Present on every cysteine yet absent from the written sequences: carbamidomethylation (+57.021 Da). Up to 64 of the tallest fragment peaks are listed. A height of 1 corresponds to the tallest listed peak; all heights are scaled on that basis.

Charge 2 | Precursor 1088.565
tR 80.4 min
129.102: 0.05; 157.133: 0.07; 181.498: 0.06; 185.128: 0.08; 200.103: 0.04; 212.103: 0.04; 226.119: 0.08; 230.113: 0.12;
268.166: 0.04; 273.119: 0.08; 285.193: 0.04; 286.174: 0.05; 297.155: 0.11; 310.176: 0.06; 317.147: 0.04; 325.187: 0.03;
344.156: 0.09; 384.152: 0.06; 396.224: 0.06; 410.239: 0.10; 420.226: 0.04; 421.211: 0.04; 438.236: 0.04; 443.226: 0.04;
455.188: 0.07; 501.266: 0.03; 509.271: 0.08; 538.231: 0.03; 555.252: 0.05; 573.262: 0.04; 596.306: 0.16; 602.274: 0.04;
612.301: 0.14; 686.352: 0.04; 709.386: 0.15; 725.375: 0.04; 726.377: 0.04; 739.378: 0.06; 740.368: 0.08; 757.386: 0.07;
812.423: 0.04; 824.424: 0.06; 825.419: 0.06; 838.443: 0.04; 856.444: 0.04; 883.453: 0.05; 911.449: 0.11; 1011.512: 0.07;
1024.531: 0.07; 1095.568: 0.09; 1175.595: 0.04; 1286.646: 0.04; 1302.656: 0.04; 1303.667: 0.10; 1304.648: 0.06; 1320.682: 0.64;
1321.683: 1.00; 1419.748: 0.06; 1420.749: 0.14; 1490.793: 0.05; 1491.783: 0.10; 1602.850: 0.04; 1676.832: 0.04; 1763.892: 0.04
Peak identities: y2 +YK (310.176) | y3 +Q (438.236) | y4 +A (509.271) | y5 +S (596.306) | y6 +L (709.386) | y7 +D (824.424) | y8 +S (911.449) | y9 +L (1024.531) | y10 +A (1095.568) | y12 +PQ (1320.682) | y13 +V (1419.748) | y14 +A (1490.793) | y16 2+ +GQ (838.443) | b2 +AL (185.128) | b3 +T (286.174) | b5 +QS (501.266) | b7 +GQ (686.352) | b8 +A (757.386) | b9 +V (856.444) | y1-H2O (129.102) | y3-H2O (420.226) | y3-NH3 (421.211) | y12-H2O (1302.656) | y12-NH3 (1303.667) | b3-H2O (268.166) | b4-H2O (396.224) | b8-H2O (739.378) | b8-NH3 (740.368) | a2 (157.133) | int QA (200.103) | int TQ-H2O (212.103) | int PQ (226.119) | int TQ (230.113) | int QSG (273.119) | int PQA (297.155) | int TQS (317.147) | int VPQ (325.187) | int SGQA (344.156) | int PQAL (410.239) | int PQALSD (612.301) | y12 iso1 (1321.683)
Suggested sequence: ALTQSGQAVPQALSDLSAQYK
Confidence in the match: confident, 99%
Elemental formula: C94H154N26O33
Calculated monoisotopic mass: 2175.1172 Da
Share of listed intensity explained: 78%
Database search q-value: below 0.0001
From protein: RNA helicase (TGME49_221660, S8GJH3)
Taxon: Toxoplasma gondii
Neutral mass: 2175.115 Da
Stretches of unproven order: A1-L2, Q4-S5, G6-Q7, P10-Q11, Y20-K21

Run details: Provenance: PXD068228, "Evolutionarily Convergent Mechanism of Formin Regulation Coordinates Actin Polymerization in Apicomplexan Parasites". The sample was obtained from Toxoplasma gondii ME49. Experimental condition: strain: ME49; extract: in-gel tryptic digest. Digestion protease: trypsin. These spectra were measured on Orbitrap Eclipse.